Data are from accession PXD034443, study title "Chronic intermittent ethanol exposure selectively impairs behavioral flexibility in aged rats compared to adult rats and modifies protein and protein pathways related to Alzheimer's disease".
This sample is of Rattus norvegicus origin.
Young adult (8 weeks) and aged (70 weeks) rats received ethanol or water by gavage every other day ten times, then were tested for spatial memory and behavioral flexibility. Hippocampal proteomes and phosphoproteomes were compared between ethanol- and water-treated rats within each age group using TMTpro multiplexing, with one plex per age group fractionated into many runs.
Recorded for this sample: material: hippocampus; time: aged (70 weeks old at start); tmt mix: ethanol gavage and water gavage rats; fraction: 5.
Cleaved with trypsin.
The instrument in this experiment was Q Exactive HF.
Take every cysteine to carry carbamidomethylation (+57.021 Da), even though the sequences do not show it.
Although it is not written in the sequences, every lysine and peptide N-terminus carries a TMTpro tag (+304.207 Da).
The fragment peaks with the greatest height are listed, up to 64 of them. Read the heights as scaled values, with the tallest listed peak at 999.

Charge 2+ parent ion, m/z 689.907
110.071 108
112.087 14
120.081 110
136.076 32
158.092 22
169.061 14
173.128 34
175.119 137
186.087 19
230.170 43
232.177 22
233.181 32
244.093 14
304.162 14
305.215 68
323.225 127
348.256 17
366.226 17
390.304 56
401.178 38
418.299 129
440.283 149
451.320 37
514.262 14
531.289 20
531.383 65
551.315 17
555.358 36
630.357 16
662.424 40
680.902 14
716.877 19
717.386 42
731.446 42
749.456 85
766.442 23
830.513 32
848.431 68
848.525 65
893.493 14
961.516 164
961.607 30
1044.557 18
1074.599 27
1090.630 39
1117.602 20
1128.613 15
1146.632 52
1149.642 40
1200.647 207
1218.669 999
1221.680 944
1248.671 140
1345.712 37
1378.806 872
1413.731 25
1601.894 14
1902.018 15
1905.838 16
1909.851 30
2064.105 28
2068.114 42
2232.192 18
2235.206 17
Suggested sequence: IIMSVLNER 0.99
PTMs: only the fixed ones
Elemental formula: C54[13C]7H108N14[15N]2O17S
Calculated monoisotopic mass: 1377.7975 Da
Bond coverage: 8 of 8
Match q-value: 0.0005
Observed mass: 1377.799 Da
Order not shown by the fragments: none
Ions assigned:
112.087 → immonium R-NH3
158.092 → y(1)-NH3
175.119 → y(1)
304.162 → y(2)
305.215 → intact tag
390.304 → a(1)
401.178 → y(3)-NH3
418.299 → b(1)
514.262 → y(4)-NH3
531.289 → y(4)
531.383 → b(2)
630.357 → y(5)
662.424 → b(3)
680.902 → prec-H2O++
717.386 → y(6)
731.446 → b(4)-H2O
749.456 → b(4)
830.513 → b(5)-H2O
848.431 → y(7)
848.525 → b(5)
961.516 → y(8)
961.607 → b(6)
1378.806 → prec